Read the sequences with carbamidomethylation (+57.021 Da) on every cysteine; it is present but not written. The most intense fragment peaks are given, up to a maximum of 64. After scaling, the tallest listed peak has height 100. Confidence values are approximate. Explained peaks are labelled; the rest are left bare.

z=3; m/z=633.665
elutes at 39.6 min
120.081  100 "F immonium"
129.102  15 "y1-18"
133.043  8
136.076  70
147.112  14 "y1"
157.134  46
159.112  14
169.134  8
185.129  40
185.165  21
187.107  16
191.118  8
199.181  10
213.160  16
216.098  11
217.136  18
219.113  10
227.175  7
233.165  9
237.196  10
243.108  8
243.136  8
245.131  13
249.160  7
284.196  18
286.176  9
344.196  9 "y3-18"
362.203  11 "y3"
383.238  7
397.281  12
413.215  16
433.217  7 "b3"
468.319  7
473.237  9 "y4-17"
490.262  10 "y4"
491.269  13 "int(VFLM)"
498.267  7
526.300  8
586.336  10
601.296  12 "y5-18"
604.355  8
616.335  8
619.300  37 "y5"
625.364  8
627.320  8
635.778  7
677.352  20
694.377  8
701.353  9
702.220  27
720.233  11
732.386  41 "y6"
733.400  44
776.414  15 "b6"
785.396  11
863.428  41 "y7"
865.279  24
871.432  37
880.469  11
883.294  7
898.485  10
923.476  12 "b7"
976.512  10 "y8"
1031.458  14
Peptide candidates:
1. [+43.0058]-FNKPFVFLMIEQNTK (60%)
2. FNK[+43.0058]PFVFLMIEQNTK (20%)

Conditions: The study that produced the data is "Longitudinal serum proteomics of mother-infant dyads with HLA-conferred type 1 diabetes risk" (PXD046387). The sample was taken from Homo sapiens. Conditions of this sample: material: serum; clinical group: HLA-conferred type 1 diabetes risk; time: time of delivery. Enzymatic digestion was performed using trypsin. Spectra were acquired by HCD fragmentation; the instrument was Q Exactive HF.